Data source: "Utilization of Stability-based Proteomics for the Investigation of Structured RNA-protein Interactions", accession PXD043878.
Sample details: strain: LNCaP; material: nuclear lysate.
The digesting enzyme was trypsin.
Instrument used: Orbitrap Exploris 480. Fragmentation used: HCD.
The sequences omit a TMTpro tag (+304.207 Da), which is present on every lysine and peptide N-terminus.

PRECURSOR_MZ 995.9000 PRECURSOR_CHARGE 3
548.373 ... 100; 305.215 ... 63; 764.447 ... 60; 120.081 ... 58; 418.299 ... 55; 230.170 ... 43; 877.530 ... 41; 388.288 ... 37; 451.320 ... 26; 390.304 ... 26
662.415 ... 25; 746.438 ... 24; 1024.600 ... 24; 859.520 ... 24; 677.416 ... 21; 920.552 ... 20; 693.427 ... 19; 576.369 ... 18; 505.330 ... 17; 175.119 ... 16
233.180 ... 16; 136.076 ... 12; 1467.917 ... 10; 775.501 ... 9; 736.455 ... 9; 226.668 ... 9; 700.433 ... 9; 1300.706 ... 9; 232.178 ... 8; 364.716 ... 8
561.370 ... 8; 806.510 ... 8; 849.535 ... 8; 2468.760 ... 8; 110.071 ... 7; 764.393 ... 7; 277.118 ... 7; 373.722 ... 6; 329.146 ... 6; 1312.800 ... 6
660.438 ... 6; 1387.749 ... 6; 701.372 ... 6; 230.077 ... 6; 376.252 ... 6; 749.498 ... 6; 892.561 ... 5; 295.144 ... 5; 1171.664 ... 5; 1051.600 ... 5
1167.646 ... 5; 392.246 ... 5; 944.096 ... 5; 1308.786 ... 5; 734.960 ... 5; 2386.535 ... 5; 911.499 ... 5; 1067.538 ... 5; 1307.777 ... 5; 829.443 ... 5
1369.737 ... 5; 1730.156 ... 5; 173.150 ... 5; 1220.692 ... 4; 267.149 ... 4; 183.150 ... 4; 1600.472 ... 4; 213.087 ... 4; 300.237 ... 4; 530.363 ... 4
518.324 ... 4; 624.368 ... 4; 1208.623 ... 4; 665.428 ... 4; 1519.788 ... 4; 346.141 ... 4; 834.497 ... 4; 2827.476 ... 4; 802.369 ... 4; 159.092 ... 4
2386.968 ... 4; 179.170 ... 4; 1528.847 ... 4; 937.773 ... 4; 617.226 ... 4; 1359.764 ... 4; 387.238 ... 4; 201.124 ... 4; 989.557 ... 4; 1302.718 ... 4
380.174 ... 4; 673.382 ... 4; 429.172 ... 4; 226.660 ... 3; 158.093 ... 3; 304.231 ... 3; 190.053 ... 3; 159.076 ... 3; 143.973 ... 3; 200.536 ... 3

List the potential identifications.
1. ISATSIFFESMPYKLNPK [firm, 99%]

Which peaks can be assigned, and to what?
{"y1": 451.320, "y2": 548.373, "y3": 662.415, "y4": 775.501, "y7": 1467.917, "b1": 418.299, "b2": 505.330, "b3": 576.369, "b4": 677.416, "b5": 764.447, "b6": 877.530, "b7": 1024.600, "b8": 1171.664, "b9": 1300.706, "b10": 1387.749, "y2-H2O": 530.363, "y9-H2O 2+": 834.497, "b5-H2O": 746.438, "b6-H2O": 859.520, "b10-H2O": 1369.737, "a1": 390.304, "a5": 736.455, "a6": 849.535, "internal SA": 159.076, "internal SI": 201.124, "internal FF-CO": 267.149, "internal FE": 277.118, "internal FF": 295.144, "internal KLN": 660.438, "internal PYK": 693.427, "internal PYKL": 806.510, "internal PYKLN": 920.552, "F immonium": 120.081, "Y immonium": 136.076, "intact tag": 305.215}

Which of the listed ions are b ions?
b1, b2, b3, b4, b5, b6, b7, b8, b9 and b10.

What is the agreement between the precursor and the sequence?
The deviation from the calculated m/z of 995.9028 is -2.9 ppm.